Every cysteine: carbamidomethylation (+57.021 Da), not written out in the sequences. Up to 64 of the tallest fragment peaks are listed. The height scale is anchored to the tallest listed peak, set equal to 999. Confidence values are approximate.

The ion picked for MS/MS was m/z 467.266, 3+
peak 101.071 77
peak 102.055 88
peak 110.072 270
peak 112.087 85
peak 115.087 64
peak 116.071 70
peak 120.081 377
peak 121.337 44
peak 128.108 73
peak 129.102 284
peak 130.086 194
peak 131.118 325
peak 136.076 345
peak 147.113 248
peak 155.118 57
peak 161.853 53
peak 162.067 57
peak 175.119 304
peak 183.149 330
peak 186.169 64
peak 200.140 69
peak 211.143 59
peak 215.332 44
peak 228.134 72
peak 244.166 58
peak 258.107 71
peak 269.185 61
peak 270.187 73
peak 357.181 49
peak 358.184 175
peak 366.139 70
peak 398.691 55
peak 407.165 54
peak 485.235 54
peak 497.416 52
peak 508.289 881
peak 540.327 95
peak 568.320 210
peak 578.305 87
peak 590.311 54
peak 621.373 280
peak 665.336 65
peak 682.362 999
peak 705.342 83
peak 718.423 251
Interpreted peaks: y1 +R = 175.119, y4 +GYI = 508.289, y5 +L = 621.373, y6 +P = 718.423, b3 +NSR = 358.184, b5 +PI = 568.320, b6 +N = 682.362, b6-NH3 = 665.336, a5 = 540.327, internal PI-CO = 183.149, internal IN-CO = 200.140, internal PI = 211.143, internal IN = 228.134, imm. R-NH3 = 112.087, imm. Y = 136.076
Match: NSRPINPLGYIR, near certain, 99%
PTMs: none; Theoretical neutral mass: 1398.7732 Da; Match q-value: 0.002; Order not shown by the fragments: N1-R3, P4-I5, G9-I11

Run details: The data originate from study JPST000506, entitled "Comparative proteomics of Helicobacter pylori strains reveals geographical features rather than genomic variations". Recorded for this sample: organism: Helicobacter pylori. Proteolysis was carried out with trypsin.